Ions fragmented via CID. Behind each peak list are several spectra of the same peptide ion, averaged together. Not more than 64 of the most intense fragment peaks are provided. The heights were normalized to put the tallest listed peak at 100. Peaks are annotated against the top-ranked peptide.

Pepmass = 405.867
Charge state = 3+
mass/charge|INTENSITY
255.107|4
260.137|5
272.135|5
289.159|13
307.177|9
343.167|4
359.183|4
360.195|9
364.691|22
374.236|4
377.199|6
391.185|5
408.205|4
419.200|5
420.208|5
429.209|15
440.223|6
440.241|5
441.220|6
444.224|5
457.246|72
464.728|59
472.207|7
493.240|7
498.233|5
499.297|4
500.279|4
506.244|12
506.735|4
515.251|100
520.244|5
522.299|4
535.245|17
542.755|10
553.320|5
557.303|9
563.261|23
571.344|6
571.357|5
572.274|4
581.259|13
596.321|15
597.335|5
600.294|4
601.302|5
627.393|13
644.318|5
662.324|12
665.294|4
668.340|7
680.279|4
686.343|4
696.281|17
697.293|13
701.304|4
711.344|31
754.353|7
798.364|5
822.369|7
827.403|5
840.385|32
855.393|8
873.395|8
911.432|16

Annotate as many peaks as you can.
289.159 (y3 +GGR), 360.195 (y4 +A), 457.246 (y5 +P), 307.177 (y6 2+ +R), 364.691 (y7 2+ +D), 429.209 (y8 2+ +E), 464.728 (y9 2+ +A), 515.251 (y10 2+ +T), 272.135 (y3-NH3), 343.167 (y4-NH3), 440.223 (y5-NH3), 596.321 (y6-NH3), 711.344 (y7-NH3), 840.385 (y8-NH3), 420.208 (y8-H2O 2+), 506.244 (y10-H2O 2+), 506.735 (y10-NH3 2+), 260.137 (a2), 472.207 (int(AEDR)), 498.233 (int(EDRP))

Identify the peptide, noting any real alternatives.
- WTAEDRPAGGR, 99%

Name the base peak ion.
m/z 515.251 is y10 2+: the last 10 residues (TAEDRPAGGR), charge 2+.

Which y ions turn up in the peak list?
y3, y4, y5, y6, y7, y8, y9 and y10.